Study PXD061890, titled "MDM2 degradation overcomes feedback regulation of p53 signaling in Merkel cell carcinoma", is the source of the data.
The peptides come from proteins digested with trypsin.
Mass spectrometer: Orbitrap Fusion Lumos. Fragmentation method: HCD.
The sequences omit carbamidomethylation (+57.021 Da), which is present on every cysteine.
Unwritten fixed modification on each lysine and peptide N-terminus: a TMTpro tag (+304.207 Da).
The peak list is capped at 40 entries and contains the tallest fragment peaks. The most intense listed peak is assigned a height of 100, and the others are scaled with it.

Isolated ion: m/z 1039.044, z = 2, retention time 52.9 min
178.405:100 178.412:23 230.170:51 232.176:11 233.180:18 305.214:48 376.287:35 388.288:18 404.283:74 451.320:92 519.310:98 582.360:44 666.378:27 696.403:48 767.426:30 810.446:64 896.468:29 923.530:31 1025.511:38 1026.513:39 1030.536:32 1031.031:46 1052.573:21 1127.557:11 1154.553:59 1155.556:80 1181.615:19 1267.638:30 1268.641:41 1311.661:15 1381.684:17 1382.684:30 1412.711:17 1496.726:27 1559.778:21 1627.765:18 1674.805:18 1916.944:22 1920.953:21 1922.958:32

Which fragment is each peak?
305.214 is tag ion, 376.287 is a1, 404.283 is b1, 451.320 is y1, 519.310 is b2, 582.360 is y2, 666.378 is b3, 696.403 is y3, 767.426 is b4, 810.446 is y4, 896.468 is b5, 923.530 is y5, 1025.511 is b6, 1026.513 is b6 iso1, 1030.536 is p-NH3^2, 1031.031 is p-NH3^2 iso1, 1052.573 is y6, 1154.553 is b7, 1155.556 is b7 iso1, 1181.615 is y7, 1267.638 is b8, 1268.641 is b8 iso1, 1381.684 is b9

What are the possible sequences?
VDFTEEEINNMK
Assignment confidence: 99%
Other possibilities: -

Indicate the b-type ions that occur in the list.
b1, b2, b3, b4, b5, b6, b7, b8 and b9.

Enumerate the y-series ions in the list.
y1, y2, y3, y4, y5, y6 and y7.